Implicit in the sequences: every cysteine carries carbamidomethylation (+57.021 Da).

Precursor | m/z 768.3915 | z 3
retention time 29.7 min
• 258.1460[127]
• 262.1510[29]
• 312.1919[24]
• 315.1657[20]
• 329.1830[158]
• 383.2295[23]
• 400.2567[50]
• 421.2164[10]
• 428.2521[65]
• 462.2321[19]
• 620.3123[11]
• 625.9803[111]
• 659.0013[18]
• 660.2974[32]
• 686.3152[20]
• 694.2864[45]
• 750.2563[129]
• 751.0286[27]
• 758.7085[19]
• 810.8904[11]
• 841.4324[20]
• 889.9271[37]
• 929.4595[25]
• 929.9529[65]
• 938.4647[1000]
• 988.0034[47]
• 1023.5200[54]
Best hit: SGIAVPGTSSSRPQHPGQQQQR
Reliability: 90%
Molecular formula: C94H155N35O33
Theoretical neutral mass: 2302.1527 Da
Precursor mass error: +0.0 ppm
Intensity explained: 74%
Cleavages seen: 4 of 21
Order not shown by the fragments: S1-I3, P6-H15, P16-R22
Fragment annotation: 841.4324 y7 | 421.2164 y7(2+) | 938.4647 y17(2+) | 988.0034 y18(2+) | 1023.5200 y19(2+) | 258.1460 b3 | 329.1830 b4 | 428.2521 b5 | 929.4595 y17-H2O(2+) | 929.9529 y17-NH3(2+) | 400.2567 a5

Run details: Sample organism: Homo sapiens. Fragmentation method: HCD.